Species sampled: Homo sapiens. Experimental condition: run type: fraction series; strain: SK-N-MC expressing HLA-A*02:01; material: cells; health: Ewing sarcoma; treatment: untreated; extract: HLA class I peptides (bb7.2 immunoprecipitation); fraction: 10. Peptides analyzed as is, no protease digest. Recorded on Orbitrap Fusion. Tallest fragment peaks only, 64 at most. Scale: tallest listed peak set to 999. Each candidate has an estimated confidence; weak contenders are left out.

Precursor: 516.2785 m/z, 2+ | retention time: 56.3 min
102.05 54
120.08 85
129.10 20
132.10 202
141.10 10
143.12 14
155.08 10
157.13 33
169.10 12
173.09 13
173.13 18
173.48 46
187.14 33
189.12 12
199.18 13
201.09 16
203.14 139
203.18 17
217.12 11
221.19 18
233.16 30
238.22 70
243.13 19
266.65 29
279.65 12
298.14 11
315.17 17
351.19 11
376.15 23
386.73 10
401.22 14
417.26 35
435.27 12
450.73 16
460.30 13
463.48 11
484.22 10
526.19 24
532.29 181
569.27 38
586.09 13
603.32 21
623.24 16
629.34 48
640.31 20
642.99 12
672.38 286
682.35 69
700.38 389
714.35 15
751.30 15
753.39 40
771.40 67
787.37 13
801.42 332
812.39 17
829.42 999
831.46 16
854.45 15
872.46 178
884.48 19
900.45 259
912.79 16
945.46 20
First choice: FLRDPAEAL (99%)
Modified residues: none
Error: -2.2 ppm
Explained intensity: 82%
Backbone bonds with an ion: 8 of 8
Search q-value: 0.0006
Protein's organism: Homo sapiens
Residues the ladder does not order: none
Peak identities: Imm-E at 102.05, Imm-F at 120.08, y1 at 132.10, PA-CO internal at 141.10, PA internal at 169.10, AE-CO internal at 173.09, AE internal at 201.09, y2 at 203.14, a2 at 233.16, b4++ at 266.65, PAE internal at 298.14, b5++ at 315.17, b3 at 417.26, b8++ at 450.73, b4 at 532.29, b5 at 629.34, a6 at 672.38, b6 at 700.38, y7-H2O at 753.39, y7 at 771.40, a7 at 801.42, b7-NH3 at 812.39, b7 at 829.42, a8 at 872.46, y8 at 884.48, b8 at 900.45